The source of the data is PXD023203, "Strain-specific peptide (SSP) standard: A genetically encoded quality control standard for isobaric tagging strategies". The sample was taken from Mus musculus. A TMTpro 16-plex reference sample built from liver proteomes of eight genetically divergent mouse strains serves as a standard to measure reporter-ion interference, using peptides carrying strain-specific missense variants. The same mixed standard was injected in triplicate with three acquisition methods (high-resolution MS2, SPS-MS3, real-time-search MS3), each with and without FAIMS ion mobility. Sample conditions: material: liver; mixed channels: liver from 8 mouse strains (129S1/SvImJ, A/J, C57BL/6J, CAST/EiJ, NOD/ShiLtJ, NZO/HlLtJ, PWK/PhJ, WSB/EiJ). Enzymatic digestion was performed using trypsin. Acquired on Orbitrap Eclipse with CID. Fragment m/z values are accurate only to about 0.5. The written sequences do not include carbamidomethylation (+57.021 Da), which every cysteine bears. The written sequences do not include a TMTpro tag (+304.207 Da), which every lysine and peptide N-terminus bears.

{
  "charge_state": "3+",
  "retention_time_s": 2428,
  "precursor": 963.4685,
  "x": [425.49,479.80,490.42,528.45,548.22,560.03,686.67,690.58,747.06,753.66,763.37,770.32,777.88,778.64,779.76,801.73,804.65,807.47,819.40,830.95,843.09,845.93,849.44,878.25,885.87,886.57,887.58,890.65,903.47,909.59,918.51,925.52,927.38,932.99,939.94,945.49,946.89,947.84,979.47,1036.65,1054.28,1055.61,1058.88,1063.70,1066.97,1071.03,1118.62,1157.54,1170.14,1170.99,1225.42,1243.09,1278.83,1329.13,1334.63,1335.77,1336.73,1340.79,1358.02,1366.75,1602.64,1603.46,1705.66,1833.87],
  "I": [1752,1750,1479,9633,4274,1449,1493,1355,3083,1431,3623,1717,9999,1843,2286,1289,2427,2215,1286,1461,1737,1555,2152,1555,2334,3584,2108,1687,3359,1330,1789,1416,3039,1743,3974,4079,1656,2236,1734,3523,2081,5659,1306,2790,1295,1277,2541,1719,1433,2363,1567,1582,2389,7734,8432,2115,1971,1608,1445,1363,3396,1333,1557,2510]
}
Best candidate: SEGQLNGETNPPIEGNQAGDTAASAR
Confidence: 0.60
Close rivals: something else 0.40
Precursor neutral mass: 2887.384 Da
Ion assignments: y12++ = 560.03; y16++ = 777.88; y9 or b5 = 819.40; y18++ or b14++ = 885.87; b18++ = 1071.03; y12 = 1118.62; b20++ = 1157.54; b22++ = 1243.09; b23++ = 1278.83; b10 = 1334.63; b10 M+1 = 1335.77; b25++ = 1358.02